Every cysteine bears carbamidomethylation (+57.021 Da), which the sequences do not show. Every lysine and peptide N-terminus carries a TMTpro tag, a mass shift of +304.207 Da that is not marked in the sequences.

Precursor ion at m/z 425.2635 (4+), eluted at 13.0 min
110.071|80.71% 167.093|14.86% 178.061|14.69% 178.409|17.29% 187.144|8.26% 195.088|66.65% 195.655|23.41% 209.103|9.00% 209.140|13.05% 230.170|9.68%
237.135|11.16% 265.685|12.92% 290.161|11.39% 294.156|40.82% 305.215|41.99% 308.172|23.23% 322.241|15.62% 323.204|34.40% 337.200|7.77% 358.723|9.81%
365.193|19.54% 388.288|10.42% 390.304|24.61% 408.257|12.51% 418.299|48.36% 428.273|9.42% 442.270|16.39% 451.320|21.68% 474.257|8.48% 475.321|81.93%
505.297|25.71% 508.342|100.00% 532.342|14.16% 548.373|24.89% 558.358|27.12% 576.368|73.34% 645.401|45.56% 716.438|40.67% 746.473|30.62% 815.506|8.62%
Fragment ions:
110.071 → imm(H)
167.093 → int(GH-28)
195.088 → int(GH)
209.103 → int(AH)
209.140 → int(HV-28)
237.135 → int(HV)
294.156 → int(GHV)
305.215 → whole tag
308.172 → int(IGH)
323.204 → y3^2
337.200 → y7^3
358.723 → y4^2
365.193 → int(GHVA)
390.304 → a1
408.257 → y5^2
418.299 → b1
442.270 → b6^2
451.320 → y1
475.321 → b2
505.297 → y7^2
508.342 → y2
548.373 → a3
558.358 → b3-18
576.368 → b3
645.401 → y3
716.438 → y4
746.473 → b5
815.506 → y5
Interpretation: IGTIGHVAHGK (0.99)
Chemical formula: C64[13C]14H130N18[15N]4O19 | Theoretical neutral mass: 1697.0234 Da | Error: +0.9 ppm | Matched intensity: 86% | Bonds covered: 10 of 10 | Specificity: one end was not made by the enzyme

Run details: Source organism: Homo sapiens. The proteins had been digested by trypsin. Recorded with HCD fragmentation (instrument: Orbitrap Fusion Lumos).